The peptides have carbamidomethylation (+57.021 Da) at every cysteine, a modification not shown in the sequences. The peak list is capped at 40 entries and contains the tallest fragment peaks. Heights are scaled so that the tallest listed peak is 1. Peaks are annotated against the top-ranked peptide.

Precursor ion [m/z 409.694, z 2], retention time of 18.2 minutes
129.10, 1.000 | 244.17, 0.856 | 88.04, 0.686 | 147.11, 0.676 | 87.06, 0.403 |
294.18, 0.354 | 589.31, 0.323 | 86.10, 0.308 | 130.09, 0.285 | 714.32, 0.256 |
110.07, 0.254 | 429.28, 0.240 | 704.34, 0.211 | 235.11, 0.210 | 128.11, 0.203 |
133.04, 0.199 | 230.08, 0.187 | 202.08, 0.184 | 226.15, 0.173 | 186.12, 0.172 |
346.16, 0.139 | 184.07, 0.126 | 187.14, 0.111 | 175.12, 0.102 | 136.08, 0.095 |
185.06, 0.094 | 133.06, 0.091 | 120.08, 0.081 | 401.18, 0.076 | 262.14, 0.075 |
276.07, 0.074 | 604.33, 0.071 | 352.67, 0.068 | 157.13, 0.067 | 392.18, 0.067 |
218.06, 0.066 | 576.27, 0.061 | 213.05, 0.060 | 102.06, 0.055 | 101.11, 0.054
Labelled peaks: 147.11 -> y1 +K, 244.17 -> y2 +P, 429.28 -> y4 +GK, 589.31 -> y5 +C, 704.34 -> y6 +D, 352.67 -> y6++, 230.08 -> b2 +ND, 129.10 -> y1-H2O, 130.09 -> y1-NH3, 226.15 -> y2-H2O, 213.05 -> b2-NH3, 87.06 -> a1, 202.08 -> a2, 401.18 -> p-NH3++, 186.12 -> GK internal, 218.06 -> CG internal, 276.07 -> DC internal, 346.16 -> CGK internal, 88.04 -> imm. D, 101.11 -> imm. K, 133.04 -> imm. C(cam)
Candidates, best first:
1) NDCGKPK [0.99]
Formula: C32H55N11O12S
Theoretical neutral mass: 817.3752 Da
Matched intensity: 70%
Bonds covered: 5 of 6
Measured neutral mass: 817.373 Da
Peptide ends: one end was not made by the enzyme

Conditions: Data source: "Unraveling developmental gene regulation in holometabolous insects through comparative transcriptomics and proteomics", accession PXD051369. This sample is of Bombyx mori origin. Recorded for this sample: material: whole animal; time: egg, freshly laid (white); stage: egg. The protease here was trypsin. Mass spectrometer Orbitrap Exploris 480, fragmentation HCD.